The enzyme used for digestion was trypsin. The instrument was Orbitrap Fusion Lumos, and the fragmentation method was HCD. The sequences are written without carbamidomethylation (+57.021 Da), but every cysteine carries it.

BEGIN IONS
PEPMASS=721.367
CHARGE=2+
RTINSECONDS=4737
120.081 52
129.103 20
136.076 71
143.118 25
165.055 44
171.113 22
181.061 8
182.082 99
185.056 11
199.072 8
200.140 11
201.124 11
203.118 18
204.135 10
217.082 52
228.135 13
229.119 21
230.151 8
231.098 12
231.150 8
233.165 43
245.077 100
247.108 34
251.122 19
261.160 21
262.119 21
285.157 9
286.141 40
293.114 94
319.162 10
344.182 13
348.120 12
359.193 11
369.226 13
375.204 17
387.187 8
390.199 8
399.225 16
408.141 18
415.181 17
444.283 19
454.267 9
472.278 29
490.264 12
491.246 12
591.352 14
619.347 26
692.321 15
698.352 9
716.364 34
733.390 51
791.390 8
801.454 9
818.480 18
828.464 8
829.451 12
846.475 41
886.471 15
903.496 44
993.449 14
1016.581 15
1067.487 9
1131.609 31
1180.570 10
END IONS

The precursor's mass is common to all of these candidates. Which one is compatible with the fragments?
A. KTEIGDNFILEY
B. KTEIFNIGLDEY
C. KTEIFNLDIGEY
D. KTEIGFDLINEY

Answer: B
b and y ions that find a matching peak: 5 for A, 10 for B, 8 for C and 6 for D.

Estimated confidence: firm, 99%
Assigned peaks: y1+ (182.082), b2+ (230.151), b3+ (359.193), b4+ (472.278), b5+ (619.347), b6+ (733.390), b7+ (846.475), b8+ (903.496), b9+ (1016.581), b10+ (1131.609), y2-H2O+ (293.114), y3-H2O+ (408.141), b4-H2O+ (454.267), b6-NH3+ (716.364), b7-H2O+ (828.464), b7-NH3+ (829.451), b8-NH3+ (886.471), a4+ (444.283), a5+ (591.352), a7+ (818.480), internal IG-CO (143.118), internal IG (171.113), internal NI-CO (200.140), internal LD-CO (201.124), internal DE-CO (217.082), internal NI (228.135), internal LD (229.119), internal TE (231.098), internal IF-CO (233.165), internal DE (245.077), internal IF (261.160), internal FN (262.119), internal NIG (285.157), internal GLD (286.141), internal TEI (344.182), internal IFN (375.204), internal IGLD (399.225), internal GLDE (415.181), imm(F) (120.081), imm(Y) (136.076)